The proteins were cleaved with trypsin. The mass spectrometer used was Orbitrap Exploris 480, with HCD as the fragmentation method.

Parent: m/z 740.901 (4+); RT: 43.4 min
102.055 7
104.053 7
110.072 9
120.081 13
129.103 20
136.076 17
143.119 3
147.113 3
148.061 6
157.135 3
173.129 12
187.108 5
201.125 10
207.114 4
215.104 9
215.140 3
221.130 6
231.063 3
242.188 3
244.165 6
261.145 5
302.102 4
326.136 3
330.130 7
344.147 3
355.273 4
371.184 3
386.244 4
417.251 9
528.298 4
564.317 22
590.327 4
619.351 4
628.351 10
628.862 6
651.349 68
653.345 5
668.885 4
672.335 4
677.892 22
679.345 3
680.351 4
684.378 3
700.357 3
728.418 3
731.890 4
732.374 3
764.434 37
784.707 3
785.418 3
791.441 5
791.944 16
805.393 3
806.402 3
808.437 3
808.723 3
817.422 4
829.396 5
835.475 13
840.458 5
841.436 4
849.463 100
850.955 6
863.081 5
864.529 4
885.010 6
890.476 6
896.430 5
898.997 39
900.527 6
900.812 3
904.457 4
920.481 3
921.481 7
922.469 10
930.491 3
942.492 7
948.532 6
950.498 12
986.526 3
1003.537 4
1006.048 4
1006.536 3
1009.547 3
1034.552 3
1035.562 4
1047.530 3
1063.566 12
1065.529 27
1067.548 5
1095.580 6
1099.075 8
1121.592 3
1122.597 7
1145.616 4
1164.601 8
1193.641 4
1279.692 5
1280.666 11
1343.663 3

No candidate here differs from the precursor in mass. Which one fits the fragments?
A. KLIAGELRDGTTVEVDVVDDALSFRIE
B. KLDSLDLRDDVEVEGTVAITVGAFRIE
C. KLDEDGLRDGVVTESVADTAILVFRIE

KLIAGELRDGTTVEVDVVDDALSFRIE, labeled A. Counting the matched b and y ions gives 23 for A, 9 for B and 7 for C.

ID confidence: 99%
Matched peaks: 148.061: y1, 261.145: y2, 417.251: y3, 564.317: y4, 651.349: y5, 764.434: y6, 835.475: y7, 950.498: y8, 1065.529: y9, 1164.601: y10, 242.188: b2, 355.273: b3, 628.351: b12^2+, 677.892: b13^2+, 791.944: b15^2+, 528.298: b15^3+, 849.463: b16^2+, 898.997: b17^2+, 948.532: b18^2+, 1006.048: b19^2+, 1063.566: b20^2+, 1099.075: b21^2+, 900.812: b25^3+, 864.529: b8-NH3, 619.351: b12-H2O^2+, 668.885: b13-H2O^2+, 840.458: b16-H2O^2+, 890.476: b17-NH3^2+, 173.129: int(TV-CO), 187.108: int(VD-CO), 201.125: int(TV), 215.104: int(VD), 231.063: int(DD), 302.102: int(DDA), 326.136: int(EVD-H2O), 330.130: int(VDD), 344.147: int(EVD), 102.055: Imm-E, 120.081: Imm-F